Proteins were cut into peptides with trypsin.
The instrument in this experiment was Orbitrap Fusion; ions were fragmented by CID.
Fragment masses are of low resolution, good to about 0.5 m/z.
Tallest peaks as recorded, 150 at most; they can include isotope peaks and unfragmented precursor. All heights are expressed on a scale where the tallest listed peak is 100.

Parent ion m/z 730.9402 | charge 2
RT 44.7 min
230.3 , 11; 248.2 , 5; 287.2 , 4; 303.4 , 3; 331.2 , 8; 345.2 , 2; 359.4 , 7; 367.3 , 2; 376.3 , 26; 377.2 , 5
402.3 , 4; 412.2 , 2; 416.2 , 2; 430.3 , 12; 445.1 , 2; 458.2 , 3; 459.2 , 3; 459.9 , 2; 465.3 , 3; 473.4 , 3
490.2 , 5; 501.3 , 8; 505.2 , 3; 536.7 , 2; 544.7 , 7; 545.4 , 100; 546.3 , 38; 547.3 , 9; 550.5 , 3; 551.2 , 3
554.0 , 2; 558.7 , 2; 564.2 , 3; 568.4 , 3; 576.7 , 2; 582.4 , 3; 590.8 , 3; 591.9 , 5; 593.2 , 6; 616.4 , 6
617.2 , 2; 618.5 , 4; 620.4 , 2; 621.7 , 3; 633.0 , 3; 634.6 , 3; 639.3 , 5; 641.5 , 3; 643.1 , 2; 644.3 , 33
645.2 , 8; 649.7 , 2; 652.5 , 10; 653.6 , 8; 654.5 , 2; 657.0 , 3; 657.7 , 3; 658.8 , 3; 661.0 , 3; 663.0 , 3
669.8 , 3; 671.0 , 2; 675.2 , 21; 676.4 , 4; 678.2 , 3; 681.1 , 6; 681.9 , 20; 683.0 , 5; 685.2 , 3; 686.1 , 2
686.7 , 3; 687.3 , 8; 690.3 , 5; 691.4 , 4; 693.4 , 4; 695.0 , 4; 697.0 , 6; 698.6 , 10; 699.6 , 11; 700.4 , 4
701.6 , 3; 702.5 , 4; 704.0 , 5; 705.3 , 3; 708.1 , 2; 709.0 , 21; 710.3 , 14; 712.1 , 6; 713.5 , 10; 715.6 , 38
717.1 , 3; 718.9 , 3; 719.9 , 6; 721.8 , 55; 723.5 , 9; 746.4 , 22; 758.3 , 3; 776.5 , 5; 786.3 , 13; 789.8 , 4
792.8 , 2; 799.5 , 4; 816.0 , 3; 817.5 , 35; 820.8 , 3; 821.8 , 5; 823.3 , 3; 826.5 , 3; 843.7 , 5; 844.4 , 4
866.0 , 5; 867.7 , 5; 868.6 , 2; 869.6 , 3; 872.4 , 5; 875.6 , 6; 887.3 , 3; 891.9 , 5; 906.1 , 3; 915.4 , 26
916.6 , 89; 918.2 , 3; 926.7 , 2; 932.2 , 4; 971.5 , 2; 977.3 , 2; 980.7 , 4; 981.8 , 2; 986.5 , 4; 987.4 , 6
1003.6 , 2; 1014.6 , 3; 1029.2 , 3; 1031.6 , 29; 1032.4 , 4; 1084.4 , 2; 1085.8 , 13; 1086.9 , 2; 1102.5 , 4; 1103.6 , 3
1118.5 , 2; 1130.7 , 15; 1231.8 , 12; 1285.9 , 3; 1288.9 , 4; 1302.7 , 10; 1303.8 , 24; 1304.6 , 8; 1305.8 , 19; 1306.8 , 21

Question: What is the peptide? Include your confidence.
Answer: (tmt)-TVDVAAEK(ac)K(tmt) (almost certain, 99%)

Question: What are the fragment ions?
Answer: 331.2 (b1), 376.3 (y1), 377.2 (y1 iso1), 402.3 (a2), 412.2 (b2-H2O), 430.3 (b2), 545.4 (b3), 644.3 (b4), 645.2 (b4 iso1), 675.2 (y3), 676.4 (y3 iso1), 687.3 (a5), 715.6 (b5), 721.8 (precursor-H2O++), 746.4 (y4), 786.3 (b6), 799.5 (y5-H2O), 817.5 (y5), 915.4 (b7), 916.6 (y6), 1031.6 (y7), 1032.4 (y7 iso1), 1085.8 (b8), 1086.9 (b8 iso1), 1130.7 (y8)

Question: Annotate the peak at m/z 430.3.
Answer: m/z: 430.3 | Ion: b2 | Description: the first 2 residues (TV), charge 1+

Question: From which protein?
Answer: SAP domain-containing ribonucleoprotein (SARNP, P82979), residues 81 to 89.